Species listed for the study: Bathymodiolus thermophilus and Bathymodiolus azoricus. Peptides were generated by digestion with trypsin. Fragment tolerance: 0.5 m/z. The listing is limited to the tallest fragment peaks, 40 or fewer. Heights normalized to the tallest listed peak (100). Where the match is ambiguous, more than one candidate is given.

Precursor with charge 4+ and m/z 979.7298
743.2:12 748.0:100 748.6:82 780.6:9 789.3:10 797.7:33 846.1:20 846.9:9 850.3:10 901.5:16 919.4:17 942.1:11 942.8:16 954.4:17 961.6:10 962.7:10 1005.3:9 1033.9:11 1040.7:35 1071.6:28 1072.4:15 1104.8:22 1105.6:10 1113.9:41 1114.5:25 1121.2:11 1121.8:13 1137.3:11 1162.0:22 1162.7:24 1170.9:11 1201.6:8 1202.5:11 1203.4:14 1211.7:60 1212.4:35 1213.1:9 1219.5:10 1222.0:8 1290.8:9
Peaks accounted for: [(748.0, "y13²⁺"), (797.7, "y14²⁺ +V"), (1113.9, "y20²⁺"), (1005.3, "b20²⁺"), (1040.7, "b21²⁺ +A"), (1211.7, "b24²⁺ +NEV"), (919.4, "b18²⁺ or y16²⁺")]
ID: TYGVGIGVASEAPFDIIFNGANEVPYHPSYAGNPTYK (prob. 0.90)
Modified residues: none; Calculated mass: 3914.8792 Da; Bond coverage: 5 of 36